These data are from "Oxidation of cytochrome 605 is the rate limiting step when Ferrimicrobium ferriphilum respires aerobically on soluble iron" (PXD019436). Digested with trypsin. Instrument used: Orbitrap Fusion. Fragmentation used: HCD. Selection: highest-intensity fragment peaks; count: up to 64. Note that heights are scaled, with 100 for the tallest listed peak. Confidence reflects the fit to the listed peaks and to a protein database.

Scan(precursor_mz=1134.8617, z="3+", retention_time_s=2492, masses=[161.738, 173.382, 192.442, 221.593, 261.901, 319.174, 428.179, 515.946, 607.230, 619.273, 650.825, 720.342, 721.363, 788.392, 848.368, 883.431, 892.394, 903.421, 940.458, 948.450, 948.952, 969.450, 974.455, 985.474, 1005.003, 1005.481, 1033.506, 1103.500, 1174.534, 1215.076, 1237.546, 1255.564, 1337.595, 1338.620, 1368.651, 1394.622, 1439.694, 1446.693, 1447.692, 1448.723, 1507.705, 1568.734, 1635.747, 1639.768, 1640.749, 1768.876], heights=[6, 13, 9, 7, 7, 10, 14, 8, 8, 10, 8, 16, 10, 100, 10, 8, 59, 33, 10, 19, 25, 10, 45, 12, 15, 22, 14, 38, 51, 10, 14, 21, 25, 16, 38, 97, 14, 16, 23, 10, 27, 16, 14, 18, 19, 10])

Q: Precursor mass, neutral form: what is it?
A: 3401.563 Da, obtained as 3 × (m/z − 1.00728).

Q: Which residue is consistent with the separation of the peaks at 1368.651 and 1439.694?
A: They sit 71.043 apart, and that matches alanine (A) (residue mass 71.037).

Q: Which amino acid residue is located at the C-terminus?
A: R (arginine).

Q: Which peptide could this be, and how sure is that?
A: MQEEHISLDTALAEAQQLGYAEADPSGDLSGR
Confidence: 99%

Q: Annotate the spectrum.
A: 319.174: y3+, 619.273: b11-H2O++, 720.342: b13++, 788.392: y8+, 903.421: y9+, 948.450: b17++, 948.952: b17++ isotope, 974.455: y10+, 1005.003: b18++, 1005.481: y29+++, 1033.506: b19++, 1103.500: y11+, 1174.534: y12+, 1215.076: b22++, 1237.546: b11-H2O+, 1255.564: b11+, 1337.595: y13+, 1368.651: b12+, 1394.622: y14+, 1439.694: b13+, 1507.705: y15+, 1568.734: b14+, 1635.747: y16+, 1639.768: b15+